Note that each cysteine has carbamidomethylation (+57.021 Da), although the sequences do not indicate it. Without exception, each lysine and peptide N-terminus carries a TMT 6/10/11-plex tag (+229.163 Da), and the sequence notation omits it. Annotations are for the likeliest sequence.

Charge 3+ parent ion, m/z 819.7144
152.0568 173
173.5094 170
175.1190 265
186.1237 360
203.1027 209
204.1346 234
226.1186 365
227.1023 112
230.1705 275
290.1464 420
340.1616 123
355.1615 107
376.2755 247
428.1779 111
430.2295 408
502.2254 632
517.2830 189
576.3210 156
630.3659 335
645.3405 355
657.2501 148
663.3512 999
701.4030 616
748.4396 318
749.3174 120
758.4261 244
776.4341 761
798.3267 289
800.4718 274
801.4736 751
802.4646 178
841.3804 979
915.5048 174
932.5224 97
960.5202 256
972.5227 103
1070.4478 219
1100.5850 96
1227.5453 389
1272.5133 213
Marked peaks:
663.35 b5
841.38 y7
776.43 b6
502.23 y4
290.15 y2
226.12 int. PQ
645.34 b5-H2O
748.44 a6
230.17 cleaved tag
175.12 y1
960.52 b8
758.43 b6-H2O
1070.45 y10
1272.51 y12
203.10 int. TT
576.32 b4
340.16 int. PNQ
749.32 y14++
428.18 int. PQSD
932.52 a8
Putative peptide: GSTTSIPSPQSDGGDPNQPDDR, probability 0.90
Mods: only the fixed ones
Molecular formula: C96[13C]4H158N29[15N]O42
Explained intensity: 57%
Cleavages seen: 10 of 21
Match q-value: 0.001
Neutral mass: 2456.121 Da

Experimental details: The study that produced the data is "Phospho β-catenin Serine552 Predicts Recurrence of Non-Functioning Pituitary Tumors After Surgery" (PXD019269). Organism(s): Homo sapiens. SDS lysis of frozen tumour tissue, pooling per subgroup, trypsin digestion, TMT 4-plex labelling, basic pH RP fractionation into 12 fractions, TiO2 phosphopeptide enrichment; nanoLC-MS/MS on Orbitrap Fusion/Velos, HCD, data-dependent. Sample details: material: pituitary tumour tissue; clinical group: non-functioning pituitary tumour; extract: TiO2 phosphopeptide enrichment; tmt channels: non-invasive/non-recurrent (126), invasive (127, 129), recurrent (130); fraction: bRPLC fraction 6. Proteins were digested with trypsin. Fragmentation | HCD.